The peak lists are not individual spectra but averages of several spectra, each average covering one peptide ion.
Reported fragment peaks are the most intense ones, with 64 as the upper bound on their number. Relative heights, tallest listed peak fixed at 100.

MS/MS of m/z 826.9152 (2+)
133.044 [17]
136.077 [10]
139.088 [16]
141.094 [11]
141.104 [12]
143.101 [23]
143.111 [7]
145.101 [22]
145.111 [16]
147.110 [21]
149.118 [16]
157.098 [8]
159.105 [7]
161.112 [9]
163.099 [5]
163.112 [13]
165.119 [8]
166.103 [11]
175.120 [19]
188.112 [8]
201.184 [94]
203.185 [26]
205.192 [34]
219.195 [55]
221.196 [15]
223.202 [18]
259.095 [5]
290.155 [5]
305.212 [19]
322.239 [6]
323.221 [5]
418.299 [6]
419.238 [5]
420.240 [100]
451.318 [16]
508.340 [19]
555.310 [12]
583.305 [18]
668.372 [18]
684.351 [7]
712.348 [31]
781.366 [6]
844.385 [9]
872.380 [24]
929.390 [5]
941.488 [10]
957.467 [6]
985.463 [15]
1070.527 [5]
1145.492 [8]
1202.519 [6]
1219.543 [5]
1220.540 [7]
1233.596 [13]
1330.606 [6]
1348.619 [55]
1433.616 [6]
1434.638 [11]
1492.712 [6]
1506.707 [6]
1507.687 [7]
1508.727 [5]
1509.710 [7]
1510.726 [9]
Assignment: (itraq8)-DYEC(cam)LC(cam)GK(itraq8) 99%
PTMs: an iTRAQ 8-plex tag on the N-terminus, carbamidomethylation on C4, carbamidomethylation on C6 and an iTRAQ 8-plex tag on K8
Monoisotopic mass: 1651.8159 Da
Protein's organism: Escherichia coli
Fragment assignments: 451.318: y1, 508.340: y2, 668.372: y3, 941.488: y5, 1070.527: y6, 1233.596: y7, 420.240: b1, 583.305: b2, 712.348: b3, 872.380: b4, 985.463: b5, 1145.492: b6, 1202.519: b7, 555.310: a2, 684.351: a3, 844.385: a4, 957.467: a5, 133.044: immonium C(cam), 136.077: immonium Y, 305.212: intact tag

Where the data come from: Sample: Escherichia coli. Fragmentation = HCD.